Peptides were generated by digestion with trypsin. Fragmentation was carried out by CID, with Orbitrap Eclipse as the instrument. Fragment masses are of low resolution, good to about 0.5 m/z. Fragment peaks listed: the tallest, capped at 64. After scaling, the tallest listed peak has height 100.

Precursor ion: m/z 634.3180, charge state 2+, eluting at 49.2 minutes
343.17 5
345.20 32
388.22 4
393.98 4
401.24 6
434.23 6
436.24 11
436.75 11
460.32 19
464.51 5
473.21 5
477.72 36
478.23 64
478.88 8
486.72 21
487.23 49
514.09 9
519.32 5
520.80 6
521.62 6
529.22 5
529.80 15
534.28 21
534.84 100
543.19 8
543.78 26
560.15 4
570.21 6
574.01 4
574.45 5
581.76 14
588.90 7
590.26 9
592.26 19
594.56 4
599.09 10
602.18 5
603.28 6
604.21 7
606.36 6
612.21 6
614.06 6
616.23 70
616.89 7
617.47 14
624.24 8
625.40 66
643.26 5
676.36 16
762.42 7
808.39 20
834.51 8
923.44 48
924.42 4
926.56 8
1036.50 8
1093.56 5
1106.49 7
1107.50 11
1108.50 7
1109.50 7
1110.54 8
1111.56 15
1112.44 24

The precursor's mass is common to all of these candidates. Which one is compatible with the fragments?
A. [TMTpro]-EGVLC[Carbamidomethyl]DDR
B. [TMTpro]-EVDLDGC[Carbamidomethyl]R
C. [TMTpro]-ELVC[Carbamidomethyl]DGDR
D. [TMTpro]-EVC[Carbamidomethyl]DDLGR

Answer: D, [TMTpro]-EVC[Carbamidomethyl]DDLGR. Matched b and y ions: 4 for A, 3 for B, 3 for C and 8 for D.

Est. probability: 0.99
Ions assigned:
345.20	y3
434.23	b1
460.32	y4
625.40	precursor-H2O++
808.39	b4
834.51	y7
923.44	b5
924.42	b5 13C
1036.50	b6
1093.56	b7